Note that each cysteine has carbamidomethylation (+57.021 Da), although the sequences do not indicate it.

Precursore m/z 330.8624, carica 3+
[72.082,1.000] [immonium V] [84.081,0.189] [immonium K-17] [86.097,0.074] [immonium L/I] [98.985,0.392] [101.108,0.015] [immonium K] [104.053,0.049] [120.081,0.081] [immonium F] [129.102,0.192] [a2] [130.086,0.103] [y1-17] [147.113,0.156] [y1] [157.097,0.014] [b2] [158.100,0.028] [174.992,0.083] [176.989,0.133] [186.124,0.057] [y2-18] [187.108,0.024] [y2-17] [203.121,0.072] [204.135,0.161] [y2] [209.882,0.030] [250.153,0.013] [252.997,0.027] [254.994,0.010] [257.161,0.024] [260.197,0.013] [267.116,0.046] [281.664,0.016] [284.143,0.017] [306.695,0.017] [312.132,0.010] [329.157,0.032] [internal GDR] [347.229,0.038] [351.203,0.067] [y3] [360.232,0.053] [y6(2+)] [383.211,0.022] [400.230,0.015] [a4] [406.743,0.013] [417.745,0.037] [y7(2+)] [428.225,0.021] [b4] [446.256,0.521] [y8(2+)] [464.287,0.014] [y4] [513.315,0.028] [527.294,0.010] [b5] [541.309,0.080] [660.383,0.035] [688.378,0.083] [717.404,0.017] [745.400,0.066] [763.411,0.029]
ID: VGDRVLFGK
Conf.: 0.99
Modifications: none | Monoisotopic mass: 989.5658 Da | Error: -0.4 ppm | Bonds covered: 8 of 8 | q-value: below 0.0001 | From protein: Co-chaperonin GroES (groES, Q0KDR8) | Protein positions: 61-69 | Organism: Cupriavidus necator | Measured neutral mass: 989.565 Da | Order taken from the database: none

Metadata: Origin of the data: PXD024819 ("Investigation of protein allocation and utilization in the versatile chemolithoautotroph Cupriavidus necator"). The origin of the sample is Cupriavidus necator H16. Sample details: strain: H16 (DSM 428); genome: GCA_000009285.2; material: whole cells; setting: chemostat steady state; medium: minimal medium, ammonium limitation (fructose carbon source); dilution rate: 0.25 per hour. Digestion: trypsin. Acquisition: HCD on Q Exactive HF.